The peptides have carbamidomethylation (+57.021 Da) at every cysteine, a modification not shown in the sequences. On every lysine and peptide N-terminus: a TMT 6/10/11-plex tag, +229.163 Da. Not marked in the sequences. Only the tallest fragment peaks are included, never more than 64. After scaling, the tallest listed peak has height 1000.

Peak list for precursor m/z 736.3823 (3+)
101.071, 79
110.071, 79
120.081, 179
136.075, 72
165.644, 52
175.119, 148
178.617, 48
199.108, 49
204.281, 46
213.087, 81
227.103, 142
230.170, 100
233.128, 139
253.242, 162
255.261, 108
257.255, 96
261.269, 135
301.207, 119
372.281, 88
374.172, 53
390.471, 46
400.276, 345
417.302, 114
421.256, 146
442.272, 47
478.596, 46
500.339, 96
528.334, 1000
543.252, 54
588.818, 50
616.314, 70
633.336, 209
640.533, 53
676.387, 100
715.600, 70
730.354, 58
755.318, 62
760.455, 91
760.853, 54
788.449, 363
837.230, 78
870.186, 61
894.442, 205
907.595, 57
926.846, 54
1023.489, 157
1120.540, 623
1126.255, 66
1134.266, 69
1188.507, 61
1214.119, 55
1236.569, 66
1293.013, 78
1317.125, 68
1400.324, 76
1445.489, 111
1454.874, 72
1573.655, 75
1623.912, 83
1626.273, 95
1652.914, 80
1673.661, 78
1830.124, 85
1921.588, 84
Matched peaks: y1 +R = 175.119, y3 +FV = 421.256, y5 +PD = 633.336, y7 +FN = 894.442, y8 +E = 1023.489, y9 +P = 1120.540, b1 +A = 301.207, b2 +V = 400.276, b3 +Q = 528.334, b5 +PY = 788.449, y5-NH3 = 616.314, y6-NH3 = 730.354, a2 = 372.281, a3 = 500.339, a5 = 760.455, PE-CO internal = 199.108, DP internal = 213.087, PE internal = 227.103, PEF internal = 374.172, imm(Q) = 101.071, imm(F) = 120.081, imm(Y) = 136.075, intact tag = 230.170
Possible peptides:
  AVQPYLADPEFNPDFVR, probability 0.99
Precursor mass error: -0.5 ppm; Cleavages seen: 10 of 16; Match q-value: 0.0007; Observed mass: 2206.125 Da; Residues whose order the peaks leave open: P4-Y5, L6-D8, F11-N12, P13-D14, F15-V16

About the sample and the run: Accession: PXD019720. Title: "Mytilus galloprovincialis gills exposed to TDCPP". Derived from Mytilus galloprovincialis. Conditions of this sample: run type: fraction series; material: gills; mixed conditions: control, solvent control (acetone) and TDCPP 10 µg/L at 7 and 28 days; extract: high pH reversed-phase peptide fraction; fraction: fraction 4. Cleavage enzyme: trypsin. Instrument = LTQ Orbitrap Elite.